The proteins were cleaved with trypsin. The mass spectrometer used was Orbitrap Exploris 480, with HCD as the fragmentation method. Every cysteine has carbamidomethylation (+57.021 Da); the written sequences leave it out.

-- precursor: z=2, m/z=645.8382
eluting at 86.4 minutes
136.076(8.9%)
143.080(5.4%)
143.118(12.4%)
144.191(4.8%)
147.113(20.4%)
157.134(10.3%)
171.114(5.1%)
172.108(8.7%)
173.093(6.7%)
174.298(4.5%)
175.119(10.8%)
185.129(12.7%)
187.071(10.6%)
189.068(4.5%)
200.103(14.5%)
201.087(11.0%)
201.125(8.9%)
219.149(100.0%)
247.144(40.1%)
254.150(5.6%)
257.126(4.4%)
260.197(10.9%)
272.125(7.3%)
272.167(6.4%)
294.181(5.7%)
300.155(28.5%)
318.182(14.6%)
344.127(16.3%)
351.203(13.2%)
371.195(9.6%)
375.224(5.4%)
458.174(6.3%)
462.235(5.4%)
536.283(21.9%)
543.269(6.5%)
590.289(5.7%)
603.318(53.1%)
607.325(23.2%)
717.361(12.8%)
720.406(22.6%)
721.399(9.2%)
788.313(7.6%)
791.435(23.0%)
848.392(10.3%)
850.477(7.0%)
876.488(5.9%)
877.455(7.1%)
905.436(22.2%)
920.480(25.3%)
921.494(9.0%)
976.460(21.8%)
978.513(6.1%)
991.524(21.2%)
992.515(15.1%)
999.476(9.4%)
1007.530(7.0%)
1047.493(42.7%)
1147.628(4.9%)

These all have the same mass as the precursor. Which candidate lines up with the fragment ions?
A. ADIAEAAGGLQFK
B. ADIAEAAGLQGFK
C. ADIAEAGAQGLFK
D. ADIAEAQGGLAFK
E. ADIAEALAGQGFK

Best fit: E
Matched b and y ion counts: 9 for A, 10 for B, 9 for C, 9 for D and 12 for E.

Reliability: high, 99%
Peak labels: 147.113 y1+, 187.071 b2+, 257.126 AGQ internal, 272.125 AEA internal, 294.181 y2+, 300.155 b3+, 351.203 y3+, 371.195 b4+, 462.235 y4-NH3+, 536.283 y5+, 590.289 y6-NH3+, 607.325 y6+, 720.406 y7+, 791.435 y8+, 920.480 y9+, 991.524 y10+